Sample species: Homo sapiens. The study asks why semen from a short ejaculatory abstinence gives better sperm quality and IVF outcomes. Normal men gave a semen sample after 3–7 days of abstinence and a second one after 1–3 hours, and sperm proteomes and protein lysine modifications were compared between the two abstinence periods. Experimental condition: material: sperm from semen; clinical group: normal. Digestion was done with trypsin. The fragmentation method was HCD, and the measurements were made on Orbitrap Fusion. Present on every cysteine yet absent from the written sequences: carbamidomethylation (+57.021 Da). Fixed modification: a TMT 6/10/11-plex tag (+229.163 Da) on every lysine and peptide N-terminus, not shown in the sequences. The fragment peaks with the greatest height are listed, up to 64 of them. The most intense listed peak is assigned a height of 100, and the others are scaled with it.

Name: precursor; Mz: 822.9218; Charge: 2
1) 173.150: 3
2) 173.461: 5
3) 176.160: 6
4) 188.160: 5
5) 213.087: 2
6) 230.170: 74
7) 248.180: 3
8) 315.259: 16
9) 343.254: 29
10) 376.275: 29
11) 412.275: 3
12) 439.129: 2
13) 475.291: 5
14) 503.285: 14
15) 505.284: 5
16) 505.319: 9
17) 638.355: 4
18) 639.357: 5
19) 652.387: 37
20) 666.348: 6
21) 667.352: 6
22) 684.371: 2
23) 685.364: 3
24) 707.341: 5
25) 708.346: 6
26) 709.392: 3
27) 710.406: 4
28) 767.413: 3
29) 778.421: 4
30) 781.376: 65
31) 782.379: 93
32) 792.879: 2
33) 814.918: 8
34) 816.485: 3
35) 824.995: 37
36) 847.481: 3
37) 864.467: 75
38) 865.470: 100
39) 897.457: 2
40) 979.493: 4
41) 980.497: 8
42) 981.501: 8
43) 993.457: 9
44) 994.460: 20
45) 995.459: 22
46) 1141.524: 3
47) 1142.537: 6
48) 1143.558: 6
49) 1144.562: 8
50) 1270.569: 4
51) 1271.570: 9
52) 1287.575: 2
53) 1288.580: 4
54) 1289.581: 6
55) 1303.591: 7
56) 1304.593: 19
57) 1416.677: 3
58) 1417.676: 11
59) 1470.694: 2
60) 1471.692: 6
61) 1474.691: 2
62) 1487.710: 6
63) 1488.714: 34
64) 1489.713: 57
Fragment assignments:
  864.467 y(5)
  230.170 cleaved tag
  781.376 b(4)
  652.387 y(3)
  376.275 y(1)
  343.254 b(1)
  315.259 a(1)
  503.285 b(2)
  993.457 b(6)
  505.319 y(2)
  666.348 b(3)
  475.291 a(2)
  979.493 y(6)
  638.355 a(3)
  767.413 y(4)
  439.129 int. CYD
Best candidate: LCYDPDFEK
How sure: 99%
Next best: n/a
PTMs: only the fixed ones; Formula: C69[13C]8H115N13[15N]2O22S; Calculated monoisotopic mass: 1643.8271 Da; Share of listed intensity explained: 40%; Cleavages seen: 8 of 8; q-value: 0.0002; Order not shown by the fragments: none